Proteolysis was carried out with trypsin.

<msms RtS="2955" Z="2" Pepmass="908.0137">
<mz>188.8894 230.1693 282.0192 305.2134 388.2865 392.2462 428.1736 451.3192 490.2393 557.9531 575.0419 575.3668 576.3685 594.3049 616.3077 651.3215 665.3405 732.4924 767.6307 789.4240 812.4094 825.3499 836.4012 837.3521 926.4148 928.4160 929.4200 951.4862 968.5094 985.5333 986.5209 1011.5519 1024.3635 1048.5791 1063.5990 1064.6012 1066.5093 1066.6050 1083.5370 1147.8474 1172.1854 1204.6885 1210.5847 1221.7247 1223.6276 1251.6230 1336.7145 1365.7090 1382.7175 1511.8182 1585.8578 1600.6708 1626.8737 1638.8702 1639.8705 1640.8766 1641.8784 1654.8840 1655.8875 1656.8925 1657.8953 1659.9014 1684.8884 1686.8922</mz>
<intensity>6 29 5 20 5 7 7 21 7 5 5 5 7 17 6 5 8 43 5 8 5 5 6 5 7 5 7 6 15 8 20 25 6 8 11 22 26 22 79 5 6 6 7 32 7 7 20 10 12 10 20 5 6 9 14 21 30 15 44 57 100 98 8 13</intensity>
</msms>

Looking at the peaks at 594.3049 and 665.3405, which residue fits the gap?
It works out to 71.0356, which fits alanine (A) (residue mass 71.0371).

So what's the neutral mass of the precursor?
Evaluating 2 × (m/z − 1.00728) gives 1814.013 Da.

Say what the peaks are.
451.3192  y1+ +K(tmtpro)
732.4924  y4+ +PAI
1221.7247  y8+
392.2462  b1+ +(tmtpro)-S
594.3049  b3+ +SD
665.3405  b4+ +A
812.4094  b5+ +F
968.5094  b6+ +R
1083.5370  b7+ +D
1251.6230  b9+ +PA
1204.6885  y8-NH3+
951.4862  b6-NH3+
1066.5093  b7-NH3+
1223.6276  a9+
490.2393  DAFR internal
305.2134  whole tag

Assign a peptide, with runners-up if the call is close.
(tmtpro)-SSDAFRDPAIK(tmtpro)
Match probability: 99%

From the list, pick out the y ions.
y1, y4 and y8.

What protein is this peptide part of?
Collagen alpha-1(XII) chain (COL12A1, Q99715), residues 553 to 563.

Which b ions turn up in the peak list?
b1, b3, b4, b5, b6, b7 and b9.

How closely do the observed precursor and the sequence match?
The m/z should be 908.0164 in theory, so the error is -3.0 ppm.